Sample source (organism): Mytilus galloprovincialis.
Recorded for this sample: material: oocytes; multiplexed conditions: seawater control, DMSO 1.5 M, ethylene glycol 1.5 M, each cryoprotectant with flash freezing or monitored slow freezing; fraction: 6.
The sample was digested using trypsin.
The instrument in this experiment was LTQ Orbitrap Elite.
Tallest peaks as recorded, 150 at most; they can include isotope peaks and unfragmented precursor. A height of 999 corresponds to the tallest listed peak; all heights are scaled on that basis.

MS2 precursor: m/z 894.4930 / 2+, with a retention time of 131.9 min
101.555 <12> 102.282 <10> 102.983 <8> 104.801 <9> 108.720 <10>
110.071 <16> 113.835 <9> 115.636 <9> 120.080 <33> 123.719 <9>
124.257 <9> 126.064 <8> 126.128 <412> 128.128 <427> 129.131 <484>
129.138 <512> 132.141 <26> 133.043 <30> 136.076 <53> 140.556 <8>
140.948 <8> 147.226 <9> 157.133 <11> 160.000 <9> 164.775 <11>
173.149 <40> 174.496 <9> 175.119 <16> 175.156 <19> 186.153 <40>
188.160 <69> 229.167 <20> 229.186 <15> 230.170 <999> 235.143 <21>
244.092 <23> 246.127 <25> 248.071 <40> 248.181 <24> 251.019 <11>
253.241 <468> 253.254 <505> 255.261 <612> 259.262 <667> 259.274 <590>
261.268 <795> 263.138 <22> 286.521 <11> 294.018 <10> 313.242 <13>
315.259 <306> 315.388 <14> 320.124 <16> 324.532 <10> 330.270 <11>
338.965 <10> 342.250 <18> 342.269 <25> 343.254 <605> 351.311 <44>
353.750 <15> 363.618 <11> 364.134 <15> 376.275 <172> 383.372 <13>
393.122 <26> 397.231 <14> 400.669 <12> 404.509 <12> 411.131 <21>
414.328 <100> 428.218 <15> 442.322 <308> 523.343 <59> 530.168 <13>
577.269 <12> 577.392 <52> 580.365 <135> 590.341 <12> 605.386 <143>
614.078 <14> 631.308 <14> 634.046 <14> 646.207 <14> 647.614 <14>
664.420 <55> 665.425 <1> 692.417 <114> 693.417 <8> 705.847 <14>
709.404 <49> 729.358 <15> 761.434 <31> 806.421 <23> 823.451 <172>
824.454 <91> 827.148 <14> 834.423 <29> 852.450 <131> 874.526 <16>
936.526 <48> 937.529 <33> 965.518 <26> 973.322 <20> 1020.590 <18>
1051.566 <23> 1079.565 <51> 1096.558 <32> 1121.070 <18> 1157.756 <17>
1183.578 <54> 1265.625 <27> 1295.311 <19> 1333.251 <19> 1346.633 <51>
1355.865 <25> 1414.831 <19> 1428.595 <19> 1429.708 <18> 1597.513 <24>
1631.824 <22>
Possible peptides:
- [+229.1629]-LVYSC[+57.0215]INEGFK[+229.1629]	99%
Molecular formula: C76[13C]8H132N16[15N]2O22S; Bond coverage: 10 of 10; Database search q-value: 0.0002; Protein: Peroxisomal bifunctional enzyme (MGAL_10B016883, A0A8B6C3S0); Taxon: Mytilus galloprovincialis; Precursor neutral mass: 1786.971 Da
Fragment ions:
- 376.275: y1
- 523.343: y2
- 580.365: y3
- 709.404: y4
- 823.451: y5
- 936.526: y6
- 1096.558: y7
- 1183.578: y8
- 1346.633: y9
- 343.254: b1
- 442.322: b2
- 605.386: b3
- 692.417: b4
- 852.450: b5
- 965.518: b6
- 1079.565: b7
- 1265.625: b9
- 806.421: y5-NH3
- 834.423: b5-H2O
- 315.259: a1
- 414.328: a2
- 577.392: a3
- 664.420: a4
- 824.454: a5
- 937.529: a6
- 393.122: YSC[+57.0215]-H2O internal
- 411.131: YSC[+57.0215] internal
- 120.080: imm F
- 133.043: imm C(cam)
- 136.076: imm Y
- 230.170: whole tag
- 126.128: reporter
- 128.128: reporter
- 129.131: reporter
- 129.138: reporter
- 665.425: a4 M+1
- 693.417: b4 M+1